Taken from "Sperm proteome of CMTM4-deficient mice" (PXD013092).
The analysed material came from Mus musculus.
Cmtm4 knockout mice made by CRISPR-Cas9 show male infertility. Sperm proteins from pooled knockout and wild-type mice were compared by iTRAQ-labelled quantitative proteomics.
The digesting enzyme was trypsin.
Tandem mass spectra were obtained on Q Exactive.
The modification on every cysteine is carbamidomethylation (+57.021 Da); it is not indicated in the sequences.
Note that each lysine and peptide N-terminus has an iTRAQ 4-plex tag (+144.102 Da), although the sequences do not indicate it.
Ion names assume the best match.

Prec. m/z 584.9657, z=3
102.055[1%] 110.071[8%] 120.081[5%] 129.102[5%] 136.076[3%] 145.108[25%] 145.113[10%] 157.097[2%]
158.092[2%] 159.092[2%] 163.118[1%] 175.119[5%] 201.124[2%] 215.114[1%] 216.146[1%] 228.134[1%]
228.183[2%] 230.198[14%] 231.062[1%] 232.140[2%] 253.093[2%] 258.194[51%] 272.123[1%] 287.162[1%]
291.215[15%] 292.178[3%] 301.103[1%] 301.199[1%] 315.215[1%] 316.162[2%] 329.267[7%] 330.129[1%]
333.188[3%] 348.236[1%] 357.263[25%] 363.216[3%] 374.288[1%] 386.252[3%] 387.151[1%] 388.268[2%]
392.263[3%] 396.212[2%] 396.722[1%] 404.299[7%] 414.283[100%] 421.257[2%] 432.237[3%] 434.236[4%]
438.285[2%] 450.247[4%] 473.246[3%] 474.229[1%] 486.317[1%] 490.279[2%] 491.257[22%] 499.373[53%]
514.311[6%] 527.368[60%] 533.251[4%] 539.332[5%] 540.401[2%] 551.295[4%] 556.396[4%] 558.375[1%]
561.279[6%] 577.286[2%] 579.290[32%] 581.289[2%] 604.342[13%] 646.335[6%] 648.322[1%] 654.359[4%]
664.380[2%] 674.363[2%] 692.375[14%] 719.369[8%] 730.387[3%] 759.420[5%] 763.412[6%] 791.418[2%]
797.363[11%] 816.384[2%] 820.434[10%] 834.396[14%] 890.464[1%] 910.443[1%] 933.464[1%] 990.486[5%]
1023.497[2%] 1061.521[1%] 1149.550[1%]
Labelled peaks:
y1 +R	175.119
y2 +G	232.140
y3 +T	333.188
y4 +T	434.236
y5 +G	491.257
y6 +L	604.342
y7 +D	719.369
y8 +D	834.396
y9 +V	933.464
y10 +G	990.486
y11 +A	1061.521
b1 +F	292.178
b2 +A	363.216
b3 +S	450.247
b4 +E	579.290
b5 +I	692.375
b6 +A	763.412
b7 +G	820.434
b10 +VDD	1149.550
y1-NH3	158.092
y2-NH3	215.114
y3-NH3	316.162
y5-H2O	473.246
y5-NH3	474.229
y8-H2O	816.384
b3-H2O	432.237
b4-H2O	561.279
b5-H2O	674.363
a4	551.295
a5	664.380
int(AGV)	228.134
int(GVD)	272.123
int(VDD)	330.129
int(GVDD)	387.151
immonium E	102.055
immonium F	120.081
tag ion	145.108
Plausible peptides:
- FASEIAGVDDLGTTGR [99%]
PTMs: only the fixed ones
Formula: C72[13C]3H121N20[15N]O27
Error: -3.4 ppm
Intensity explained: 32%
Protein match: NADH-ubiquinone oxidoreductase 75 kDa subunit, mitochondrial (Ndufs1, Q91VD9)
Organism: Mus musculus
Neutral mass: 1751.875 Da
Stretches of unproven order: none